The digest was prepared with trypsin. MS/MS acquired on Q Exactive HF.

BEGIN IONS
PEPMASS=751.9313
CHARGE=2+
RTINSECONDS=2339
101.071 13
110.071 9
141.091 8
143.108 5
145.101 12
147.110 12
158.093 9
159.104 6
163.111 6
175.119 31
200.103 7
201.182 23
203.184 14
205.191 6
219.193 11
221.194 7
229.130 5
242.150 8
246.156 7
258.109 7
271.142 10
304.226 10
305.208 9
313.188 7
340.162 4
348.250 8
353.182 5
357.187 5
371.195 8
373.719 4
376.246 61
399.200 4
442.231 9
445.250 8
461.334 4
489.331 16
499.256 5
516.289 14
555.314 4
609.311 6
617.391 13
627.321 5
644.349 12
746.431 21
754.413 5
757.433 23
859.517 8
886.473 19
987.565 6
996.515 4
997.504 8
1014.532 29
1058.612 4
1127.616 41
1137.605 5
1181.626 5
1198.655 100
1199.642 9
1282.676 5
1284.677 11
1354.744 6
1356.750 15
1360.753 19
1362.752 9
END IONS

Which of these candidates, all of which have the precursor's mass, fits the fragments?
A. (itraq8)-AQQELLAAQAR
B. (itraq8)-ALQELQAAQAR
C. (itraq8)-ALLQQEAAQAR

Select B ((itraq8)-ALQELQAAQAR).

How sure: almost certain
Assignments:
Q immonium: 101.071
y1-NH3: 158.093
y1: 175.119
int(QA): 200.103
y2-NH3: 229.130
int(LQ): 242.150
y2: 246.156
int(QE): 258.109
int(QAA): 271.142
int(LQA): 313.188
a1: 348.250
int(LQE-H2O): 353.182
y3-NH3: 357.187
int(LQE): 371.195
b1: 376.246
int(QAAQ): 399.200
int(ELQA): 442.231
y4: 445.250
a2: 461.334
b2: 489.331
y5-NH3: 499.256
y5: 516.289
b3: 617.391
y6-NH3: 627.321
y6: 644.349
b4: 746.431
y7: 757.433
b5: 859.517
y8: 886.473
b6: 987.565
y9-H2O: 996.515
y9-NH3: 997.504
y9: 1014.532
b7: 1058.612
y10: 1127.616